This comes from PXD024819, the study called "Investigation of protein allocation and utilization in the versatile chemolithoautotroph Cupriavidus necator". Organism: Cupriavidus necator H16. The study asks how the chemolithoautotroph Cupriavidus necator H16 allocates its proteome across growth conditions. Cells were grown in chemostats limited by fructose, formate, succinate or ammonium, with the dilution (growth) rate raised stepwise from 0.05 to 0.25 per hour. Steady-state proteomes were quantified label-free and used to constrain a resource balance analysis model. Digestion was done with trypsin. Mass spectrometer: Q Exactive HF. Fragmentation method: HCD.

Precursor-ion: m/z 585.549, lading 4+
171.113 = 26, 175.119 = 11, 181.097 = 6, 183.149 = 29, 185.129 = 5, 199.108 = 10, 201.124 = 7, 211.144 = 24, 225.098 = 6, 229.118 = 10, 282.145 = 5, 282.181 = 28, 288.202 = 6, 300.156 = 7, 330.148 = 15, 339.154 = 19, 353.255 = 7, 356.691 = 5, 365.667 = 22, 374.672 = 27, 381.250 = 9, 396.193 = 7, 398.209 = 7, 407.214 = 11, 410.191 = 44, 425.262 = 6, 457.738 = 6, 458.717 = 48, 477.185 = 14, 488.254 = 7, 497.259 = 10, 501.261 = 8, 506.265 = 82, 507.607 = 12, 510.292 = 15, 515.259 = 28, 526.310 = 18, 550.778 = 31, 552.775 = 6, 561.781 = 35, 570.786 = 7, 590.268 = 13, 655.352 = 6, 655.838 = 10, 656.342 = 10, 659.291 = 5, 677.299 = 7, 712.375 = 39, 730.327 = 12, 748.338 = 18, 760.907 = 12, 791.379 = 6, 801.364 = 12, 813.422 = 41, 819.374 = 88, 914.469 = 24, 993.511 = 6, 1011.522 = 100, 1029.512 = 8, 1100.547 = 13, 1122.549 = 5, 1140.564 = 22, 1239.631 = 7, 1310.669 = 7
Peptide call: SHDHLSAAPLAVEPTTGETHLR - near certain
Modifications: none; Elemental formula: C100H159N31O34; Theoretical neutral mass: 2338.1666 Da; Intensity explained: 97%; Organism: Cupriavidus necator; Measured neutral mass: 2338.167 Da; Residues the ladder does not order: S1-H2, D3-H4
Interpreted peaks: 175.119 is y1 | 288.202 is y2 | 425.262 is y3 | 526.310 is y4 | 655.352 is y5 | 712.375 is y6 | 356.691 is y6 2+ | 813.422 is y7 | 407.214 is y7 2+ | 914.469 is y8 | 457.738 is y8 2+ | 1011.522 is y9 | 506.265 is y9 2+ | 1140.564 is y10 | 570.786 is y10 2+ | 1239.631 is y11 | 1310.669 is y12 | 655.838 is y12 2+ | 760.907 is y14 2+ | 507.607 is y14 3+ | 225.098 is b2 | 477.185 is b4 | 590.268 is b5 | 677.299 is b6 | 339.154 is b6 2+ | 748.338 is b7 | 374.672 is b7 2+ | 819.374 is b8 | 410.191 is b8 2+ | 458.717 is b9 2+ | 1029.512 is b10 | 515.259 is b10 2+ | 1100.547 is b11 | 550.778 is b11 2+ | 398.209 is y7-H2O 2+ | 993.511 is y9-H2O | 497.259 is y9-H2O 2+ | 1122.549 is y10-H2O | 561.781 is y10-H2O 2+ | 659.291 is b6-H2O | 330.148 is b6-H2O 2+ | 730.327 is b7-H2O | 365.667 is b7-H2O 2+ | 801.364 is b8-H2O | 791.379 is a8 | 171.113 is internal AV | 181.097 is internal PT-H2O | 183.149 is internal PL-CO | 185.129 is internal LA | 199.108 is internal PT | 201.124 is internal LS | 211.144 is internal PL | 229.118 is internal VE | 282.145 is internal AVE-H2O | 282.181 is internal APL | 300.156 is internal AVE | 381.250 is internal PLAV | 510.292 is internal PLAVE | 656.342 is y12 2+ iso1